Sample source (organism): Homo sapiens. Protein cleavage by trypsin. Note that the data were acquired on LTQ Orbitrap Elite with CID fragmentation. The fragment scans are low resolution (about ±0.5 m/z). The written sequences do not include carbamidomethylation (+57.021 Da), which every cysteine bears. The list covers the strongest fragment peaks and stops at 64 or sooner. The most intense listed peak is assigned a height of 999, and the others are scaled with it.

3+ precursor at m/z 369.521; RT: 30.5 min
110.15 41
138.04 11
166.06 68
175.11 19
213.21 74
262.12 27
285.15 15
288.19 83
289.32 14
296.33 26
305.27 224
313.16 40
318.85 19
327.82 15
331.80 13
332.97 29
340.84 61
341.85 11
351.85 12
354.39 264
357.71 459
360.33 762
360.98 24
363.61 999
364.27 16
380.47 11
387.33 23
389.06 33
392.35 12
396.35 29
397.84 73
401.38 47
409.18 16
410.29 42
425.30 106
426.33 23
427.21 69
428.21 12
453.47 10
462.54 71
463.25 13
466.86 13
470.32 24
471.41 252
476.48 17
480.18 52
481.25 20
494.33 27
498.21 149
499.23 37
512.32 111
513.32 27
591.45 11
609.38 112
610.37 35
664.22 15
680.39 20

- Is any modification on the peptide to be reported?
  Yes. Modification entry: formylation on the N-terminus.

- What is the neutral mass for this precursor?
  The calculation (m/z − 1.00728) × 3 returns 1105.541 Da.

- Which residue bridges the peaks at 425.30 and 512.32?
  Observed 87.02, residue mass 87.03, matched to serine (S).

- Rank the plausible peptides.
  [Formyl]-HFNAPSHIR
Est. probability: 0.85
Other contenders: -

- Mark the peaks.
  m/z 110.15: imm H
m/z 166.06: b1
m/z 213.21: y3^2
m/z 288.19: y2
m/z 305.27: y5^2
m/z 313.16: b2
m/z 340.84: y6^2
m/z 363.61: prec-18^3
m/z 397.84: y7^2
m/z 425.30: y3
m/z 426.33: y3 iso1
m/z 427.21: b3
m/z 428.21: b3 iso1
m/z 471.41: y8^2
m/z 480.18: b4-18
m/z 494.33: y4-18
m/z 498.21: b4
m/z 499.23: b4 iso1
m/z 512.32: y4
m/z 513.32: y4 iso1
m/z 609.38: y5
m/z 610.37: y5 iso1

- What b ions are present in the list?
  b1, b2, b3 and b4.